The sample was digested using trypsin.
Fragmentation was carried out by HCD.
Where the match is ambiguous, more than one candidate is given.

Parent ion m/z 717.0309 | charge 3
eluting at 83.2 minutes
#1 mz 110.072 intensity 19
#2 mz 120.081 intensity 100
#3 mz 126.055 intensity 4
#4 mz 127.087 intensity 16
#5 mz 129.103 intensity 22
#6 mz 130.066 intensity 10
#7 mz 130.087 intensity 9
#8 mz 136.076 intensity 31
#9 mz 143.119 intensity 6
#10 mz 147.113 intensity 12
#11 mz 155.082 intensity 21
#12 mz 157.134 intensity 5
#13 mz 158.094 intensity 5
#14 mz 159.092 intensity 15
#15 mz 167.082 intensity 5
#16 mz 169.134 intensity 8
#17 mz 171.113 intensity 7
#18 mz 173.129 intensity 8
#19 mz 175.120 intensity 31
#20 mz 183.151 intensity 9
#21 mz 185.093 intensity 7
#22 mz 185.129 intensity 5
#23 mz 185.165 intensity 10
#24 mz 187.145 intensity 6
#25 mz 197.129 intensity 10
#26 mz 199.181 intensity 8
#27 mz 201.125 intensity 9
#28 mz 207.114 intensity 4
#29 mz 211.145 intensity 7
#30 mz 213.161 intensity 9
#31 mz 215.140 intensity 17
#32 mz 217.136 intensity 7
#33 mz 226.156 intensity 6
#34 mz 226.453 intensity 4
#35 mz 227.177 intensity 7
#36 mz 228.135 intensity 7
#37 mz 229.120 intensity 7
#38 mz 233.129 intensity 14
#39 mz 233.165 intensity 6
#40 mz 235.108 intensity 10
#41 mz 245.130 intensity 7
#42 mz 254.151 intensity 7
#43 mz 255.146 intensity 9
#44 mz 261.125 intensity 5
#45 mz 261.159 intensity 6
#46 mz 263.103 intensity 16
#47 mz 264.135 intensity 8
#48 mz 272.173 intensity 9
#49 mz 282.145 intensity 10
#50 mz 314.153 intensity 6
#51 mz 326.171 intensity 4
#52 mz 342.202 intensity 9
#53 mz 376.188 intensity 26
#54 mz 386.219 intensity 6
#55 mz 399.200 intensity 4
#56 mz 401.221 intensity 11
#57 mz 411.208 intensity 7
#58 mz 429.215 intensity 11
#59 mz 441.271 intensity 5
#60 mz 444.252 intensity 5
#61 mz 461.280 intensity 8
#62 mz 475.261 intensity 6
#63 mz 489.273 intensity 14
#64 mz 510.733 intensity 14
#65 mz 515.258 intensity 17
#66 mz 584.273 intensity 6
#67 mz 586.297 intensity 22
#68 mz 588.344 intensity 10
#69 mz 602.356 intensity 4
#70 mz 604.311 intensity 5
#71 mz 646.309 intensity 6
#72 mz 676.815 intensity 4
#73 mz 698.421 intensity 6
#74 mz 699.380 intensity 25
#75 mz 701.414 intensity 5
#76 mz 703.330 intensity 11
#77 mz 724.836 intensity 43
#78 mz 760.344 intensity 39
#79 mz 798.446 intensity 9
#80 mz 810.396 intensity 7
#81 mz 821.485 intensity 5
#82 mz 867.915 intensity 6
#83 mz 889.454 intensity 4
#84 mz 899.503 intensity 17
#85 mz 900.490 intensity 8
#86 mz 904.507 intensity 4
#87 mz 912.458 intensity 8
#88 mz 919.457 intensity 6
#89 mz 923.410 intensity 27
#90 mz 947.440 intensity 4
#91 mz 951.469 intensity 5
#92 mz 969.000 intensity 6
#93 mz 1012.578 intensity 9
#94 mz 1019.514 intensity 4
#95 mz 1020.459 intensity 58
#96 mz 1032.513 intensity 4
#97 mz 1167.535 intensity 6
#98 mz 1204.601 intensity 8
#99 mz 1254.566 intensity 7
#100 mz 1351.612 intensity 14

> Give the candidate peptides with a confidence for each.
#1 FDLLVLPPSFPYGGMENPR: 0.99

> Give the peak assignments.
* 120.081 = Imm-F
* 136.076 = Imm-Y
* 158.094 = y1-NH3
* 167.082 = int(PS-H2O)
* 175.120 = y1
* 183.151 = int(LP-CO)
* 185.093 = int(PS)
* 185.165 = int(LV-CO)
* 199.181 = int(LL-CO)
* 201.125 = int(DL-CO)
* 211.145 = int(LP)
* 213.161 = int(LV)
* 217.136 = int(FP-CO)
* 227.177 = int(LL)
* 229.120 = int(DL)
* 233.129 = int(PY-CO)
* 235.108 = a2
* 245.130 = int(FP)
* 255.146 = y2-NH3
* 261.125 = int(PY)
* 263.103 = b2
* 264.135 = int(PPS-H2O)
* 272.173 = y2
* 282.145 = int(PPS)
* 342.202 = int(DLL)
* 376.188 = b3
* 386.219 = y3
* 429.215 = int(PPSF)
* 441.271 = int(DLLV)
* 461.280 = a4
* 489.273 = b4
* 510.733 = y9 2+
* 515.258 = y4
* 584.273 = y10 2+
* 588.344 = b5
* 646.309 = y5
* 703.330 = y6
* 724.836 = y13 2+
* 760.344 = y7
* 923.410 = y8
* 1020.459 = y9
* 1167.535 = y10
* 1254.566 = y11
* 1351.612 = y12